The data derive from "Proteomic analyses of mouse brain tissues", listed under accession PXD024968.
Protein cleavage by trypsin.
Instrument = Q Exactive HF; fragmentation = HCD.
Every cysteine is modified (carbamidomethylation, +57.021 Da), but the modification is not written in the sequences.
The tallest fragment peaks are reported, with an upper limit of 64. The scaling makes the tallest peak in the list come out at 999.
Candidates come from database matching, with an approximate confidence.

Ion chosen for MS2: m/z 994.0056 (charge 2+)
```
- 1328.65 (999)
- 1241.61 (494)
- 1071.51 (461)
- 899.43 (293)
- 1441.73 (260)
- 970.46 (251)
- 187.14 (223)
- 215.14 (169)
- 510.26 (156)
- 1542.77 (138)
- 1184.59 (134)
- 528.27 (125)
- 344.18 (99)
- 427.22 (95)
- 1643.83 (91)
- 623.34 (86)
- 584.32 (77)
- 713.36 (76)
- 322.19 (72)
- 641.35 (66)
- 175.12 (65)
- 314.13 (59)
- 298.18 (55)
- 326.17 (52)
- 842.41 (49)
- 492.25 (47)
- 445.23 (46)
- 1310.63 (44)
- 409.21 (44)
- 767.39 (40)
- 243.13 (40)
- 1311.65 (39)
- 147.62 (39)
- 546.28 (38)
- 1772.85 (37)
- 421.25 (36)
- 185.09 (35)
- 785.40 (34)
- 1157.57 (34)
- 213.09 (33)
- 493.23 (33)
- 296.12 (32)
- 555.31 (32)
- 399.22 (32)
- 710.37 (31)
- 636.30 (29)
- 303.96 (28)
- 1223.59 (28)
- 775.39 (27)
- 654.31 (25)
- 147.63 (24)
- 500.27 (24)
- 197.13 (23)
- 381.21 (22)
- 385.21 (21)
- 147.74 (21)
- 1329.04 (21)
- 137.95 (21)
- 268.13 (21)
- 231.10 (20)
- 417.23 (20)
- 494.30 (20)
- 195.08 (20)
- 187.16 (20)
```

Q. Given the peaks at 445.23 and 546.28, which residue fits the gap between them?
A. Subtraction gives 101.05, which matches the residue mass of threonine (T) (101.05).

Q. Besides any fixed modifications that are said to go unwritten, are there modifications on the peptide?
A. No.

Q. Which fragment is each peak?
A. y1 +R = 175.12 | y2 +F = 322.19 | y3 +V = 421.25 | y4 +Y = 584.32 | y5 +E = 713.36 | y6 +E = 842.41 | y7 +G = 899.43 | y8 +A = 970.46 | y9 +T = 1071.51 | y10 +L = 1184.59 | y11 +G = 1241.61 | y12 +S = 1328.65 | y13 +I = 1441.73 | y14 +T = 1542.77 | y15 +T = 1643.83 | y16 +E = 1772.85 | b2 +TL = 215.14 | b3 +E = 344.18 | b4 +T = 445.23 | b5 +T = 546.28 | y12-H2O = 1310.63 | b2-H2O = 197.13 | b3-H2O = 326.17 | b4-H2O = 427.22 | b5-H2O = 528.27 | b6-H2O = 641.35 | b8-H2O = 785.40 | a2 = 187.14 | a4 = 417.23 | ET-H2O internal = 213.09 | ET internal = 231.10 | LE internal = 243.13

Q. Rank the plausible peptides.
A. TLETTISGLTAGEEYVFR
Probability correct: 99%